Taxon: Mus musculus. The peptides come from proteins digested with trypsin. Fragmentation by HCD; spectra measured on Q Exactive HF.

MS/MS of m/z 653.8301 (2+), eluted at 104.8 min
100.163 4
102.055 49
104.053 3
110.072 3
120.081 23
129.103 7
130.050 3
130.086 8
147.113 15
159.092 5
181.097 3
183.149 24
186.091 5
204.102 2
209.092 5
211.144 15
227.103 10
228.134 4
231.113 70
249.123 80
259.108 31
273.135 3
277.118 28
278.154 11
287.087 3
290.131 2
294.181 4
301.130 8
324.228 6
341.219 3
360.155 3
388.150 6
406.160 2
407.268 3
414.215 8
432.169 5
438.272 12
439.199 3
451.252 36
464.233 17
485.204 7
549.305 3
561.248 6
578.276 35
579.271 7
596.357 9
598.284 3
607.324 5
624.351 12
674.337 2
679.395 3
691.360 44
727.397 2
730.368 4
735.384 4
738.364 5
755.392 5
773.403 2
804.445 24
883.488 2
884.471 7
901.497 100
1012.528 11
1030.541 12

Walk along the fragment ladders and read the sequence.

The precursor m/z of 653.8301 at charge 2+ translates to a neutral mass of 1305.646 Da.

Stepping through the y ions from the C-terminus, beginning from water plus a proton (19.018):
y1 147.113: +128.095 = K
y2 278.154: +131.041 = M
y3 464.233: +186.079 = W
y4 578.276: +114.043 = N
y5 691.360: +113.084 = L/I
y6 804.445: +113.085 = L/I
y7 901.497: +97.052 = P
y8 1030.541: +129.044 = E
Beyond the last y ion, up to the whole peptide (MH+): 276.11 = a gap that may be E + F (this step gives no order)

The b ladder begins at 1.007 (a proton) and is read from the N-terminus:
b2 277.118: +276.111 = a gap that may be E + F (this step gives no order)
b3 406.160: +129.042 = E

That gives [gap 276.111]EPLLNWMK; these steps do not settle the rest. Any L could be I.

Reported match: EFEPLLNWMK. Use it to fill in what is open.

- EF: calculated 276.111, observed 276.111
The peptide's calculated mass is 1305.643 Da.

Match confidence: high
Peaks accounted for: 102.055 [a_1], 104.053 [imm M], 120.081 [imm F], 129.103 [y_1-H2O], 130.086 [y_1-NH3], 147.113 [y_1], 159.092 [imm W], 183.149 [int PL-CO], 209.092 [int EP-H2O], 211.144 [int PL], 227.103 [int EP], 228.134 [int LN], 249.123 [a_2], 259.108 [b_2-H2O], 273.135 [int NW-CO], 277.118 [b_2], 278.154 [y_2], 301.130 [int NW], 324.228 [int PLL], 341.219 [int LLN], 388.150 [b_3-H2O], 406.160 [b_3], 414.215 [int LNW], 432.169 [int NWM], 438.272 [int PLLN], 451.252 [y_7²⁺], 464.233 [y_3], 485.204 [b_4-H2O], 561.248 [y_4-NH3], 578.276 [y_4], 598.284 [b_5-H2O], 624.351 [int PLLNW], 674.337 [y_5-NH3], 691.360 [y_5], 755.392 [int PLLNWM], 804.445 [y_6], 884.471 [y_7-NH3], 901.497 [y_7], 1012.528 [y_8-H2O], 1030.541 [y_8]